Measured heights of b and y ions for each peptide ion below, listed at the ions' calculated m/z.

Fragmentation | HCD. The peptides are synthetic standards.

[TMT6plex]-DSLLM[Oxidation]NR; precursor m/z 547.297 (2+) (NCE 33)
175.119 569 y1
289.162 150 y2
345.197 569 b1
432.229 190 b2
436.197 80 y3
545.313 669 b3
658.397 999 b4
662.365 80 y5
749.397 310 y6
805.433 200 b5

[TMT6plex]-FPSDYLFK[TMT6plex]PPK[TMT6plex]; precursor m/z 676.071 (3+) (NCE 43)
285.694 30 y3²⁺
376.276 769 y1
377.239 470 b1
464.323 90 y4²⁺
473.328 509 y2
537.857 70 y5²⁺
561.323 30 b3
570.381 999 y3
594.399 50 y6²⁺
675.931 100 y7²⁺
676.350 410 b4
728.916 100 b8²⁺
825.487 90 y10²⁺
825.968 70 b10²⁺
839.414 190 b5
927.639 50 y4
952.498 100 b6
1074.708 30 y5
1099.566 80 b7

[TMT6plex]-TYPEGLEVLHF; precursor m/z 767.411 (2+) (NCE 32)
166.086 30 y1
303.145 679 y2
331.218 60 b1
416.229 130 y3
494.281 180 b2
515.298 50 y4
644.340 20 y5
684.872 210 b10²⁺
720.377 150 b4
777.398 260 b5
814.446 30 y7
890.482 240 b6
1019.525 899 b7
1040.541 90 y9
1118.593 899 b8
1231.677 999 b9

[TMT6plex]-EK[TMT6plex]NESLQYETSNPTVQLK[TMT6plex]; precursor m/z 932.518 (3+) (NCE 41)
358.739 30 b2²⁺
359.213 120 b1
376.276 799 y1
415.760 80 b3²⁺
457.797 20 y6²⁺
480.282 450 b4²⁺
489.360 619 y2
523.798 799 b5²⁺
558.335 20 y8²⁺
580.340 500 b6²⁺
617.418 549 y3
644.369 999 b7²⁺
673.380 40 y10²⁺
716.471 370 b2
725.901 180 b8²⁺
790.422 210 b9²⁺
817.534 130 y5
818.941 20 y12²⁺
830.514 100 b3
840.946 50 b10²⁺
884.462 20 b11²⁺
914.587 340 y6
941.483 20 b12²⁺
959.556 150 b4
1046.588 200 b5
1159.672 140 b6
1216.710 10 y9
1287.731 130 b7
1450.794 20 b8
1579.837 30 b9

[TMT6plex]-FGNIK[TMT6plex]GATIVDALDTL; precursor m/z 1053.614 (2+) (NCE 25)
233.150 20 y2
348.177 10 y3
377.239 30 b1
548.303 20 b3
624.379 40 b8²⁺
647.325 10 y6
661.387 30 b4
680.921 130 b9²⁺
730.456 210 b10²⁺
746.393 20 y7
787.969 729 b11²⁺
823.488 370 b12²⁺
880.030 440 b13²⁺
937.543 999 b14²⁺
988.067 430 b15²⁺
1018.645 40 b5
1146.703 20 b7
1247.751 10 b8
1360.835 20 b9
1445.841 10 y12
1459.904 20 b10
1574.931 10 b11

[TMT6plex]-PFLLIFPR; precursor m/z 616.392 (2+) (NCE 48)
175.119 290 y1
272.172 340 y2
327.223 30 b1
419.240 140 y3
474.291 549 b2
532.324 90 y4
587.375 999 b3
645.408 80 y5
700.460 719 b4
758.492 50 y6
813.544 110 b5
905.561 40 y7

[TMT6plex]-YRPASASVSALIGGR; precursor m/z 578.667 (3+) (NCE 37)
175.119 370 y1
232.140 30 y2
258.169 10 y5²⁺
275.171 150 b2²⁺
289.162 310 y3
359.216 40 b4²⁺
393.234 60 b1
402.246 450 y4
402.732 90 b5²⁺
438.250 80 b6²⁺
481.766 340 b7²⁺
515.330 300 y5
531.301 250 b8²⁺
549.335 50 b2
574.817 709 b9²⁺
586.367 390 y6
593.333 20 y13²⁺
610.335 969 b10²⁺
666.877 559 b11²⁺
671.383 40 y14²⁺
673.399 999 y7
723.419 80 b12²⁺
751.930 50 b13²⁺
772.468 240 y8
780.441 120 b14²⁺
859.500 310 y9
875.494 40 b6
930.537 150 y10
962.526 140 b7
1017.569 110 y11
1061.594 40 b8
1088.606 40 y12
1148.626 40 b9
1185.659 250 y13
1219.663 130 b10
1332.747 60 b11

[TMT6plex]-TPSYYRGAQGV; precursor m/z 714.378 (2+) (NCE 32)
118.086 20 y1
175.108 30 y2
303.166 30 y3
331.218 999 b1
499.269 140 b6²⁺
515.303 40 b3
527.780 30 b7²⁺
549.272 60 y10²⁺
563.298 40 b8²⁺
587.326 20 y6
627.327 90 b9²⁺
655.838 140 b10²⁺
678.366 120 b4
750.389 40 y7
841.429 80 b5
913.453 30 y8
1000.485 40 y9
1097.537 949 y10

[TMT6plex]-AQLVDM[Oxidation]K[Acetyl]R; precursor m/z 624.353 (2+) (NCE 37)
175.119 519 y1
301.207 370 b1
345.224 160 y2
429.266 569 b2
492.260 210 y3
542.350 440 b3
641.418 330 b4
706.355 40 y5
756.445 999 b5
819.439 20 y6
903.481 30 b6
947.498 20 y7

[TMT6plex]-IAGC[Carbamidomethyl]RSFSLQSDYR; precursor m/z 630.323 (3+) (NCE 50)
175.119 609 y1
338.182 999 y2
343.254 260 b1
394.226 40 b5²⁺
414.291 190 b2
437.742 20 b6²⁺
453.209 10 y3
471.313 170 b3
511.276 20 b7²⁺
540.241 20 y4
554.792 40 b8²⁺
631.344 70 b4
668.300 30 y5
738.338 20 y12²⁺
781.384 30 y6
868.416 30 y7
1015.484 20 y8
1102.516 20 y9

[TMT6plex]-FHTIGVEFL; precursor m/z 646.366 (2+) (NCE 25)
132.102 50 y1
279.170 170 y2
364.718 40 b4²⁺
393.229 210 b5²⁺
408.213 30 y3
442.763 210 b6²⁺
507.281 999 y4
514.298 40 b2
564.303 20 y5
580.819 320 b8²⁺
615.345 60 b3
728.429 110 b4
785.451 70 b5
884.519 120 b6
1013.562 120 b7

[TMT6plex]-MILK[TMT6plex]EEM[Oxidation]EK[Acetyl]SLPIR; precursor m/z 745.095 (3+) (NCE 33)
175.119 999 y1
361.211 539 b1
385.256 450 y3
472.822 300 b4²⁺
474.295 390 b2
498.340 180 y4
537.343 579 b5²⁺
585.372 190 y5
587.379 280 b3
601.865 799 b6²⁺
675.382 150 b7²⁺
739.904 210 b8²⁺
755.477 370 y6
823.953 120 y11²⁺
824.956 140 b9²⁺
868.472 320 b10²⁺
884.520 360 y7
925.014 220 b11²⁺
937.037 100 y13²⁺
1030.083 110 b13²⁺

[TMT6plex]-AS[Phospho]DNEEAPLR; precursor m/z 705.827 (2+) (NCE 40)
175.119 999 y1
288.203 30 y2
301.207 380 b1
385.256 360 y3
456.293 979 y4
468.206 30 b2
583.233 70 b3
585.336 320 y5
697.276 50 b4
714.378 80 y6
826.318 70 b5
828.421 529 y7
943.448 100 y8
955.361 60 b6
1026.398 60 b7

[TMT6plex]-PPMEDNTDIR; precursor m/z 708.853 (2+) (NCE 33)
175.119 120 y1
288.203 999 y2
327.223 10 b1
555.316 20 b3
618.321 100 y5
684.359 40 b4
733.348 20 y6
799.386 100 b5
913.429 10 b6
1090.483 50 y9
1129.503 310 b8
1242.587 20 b9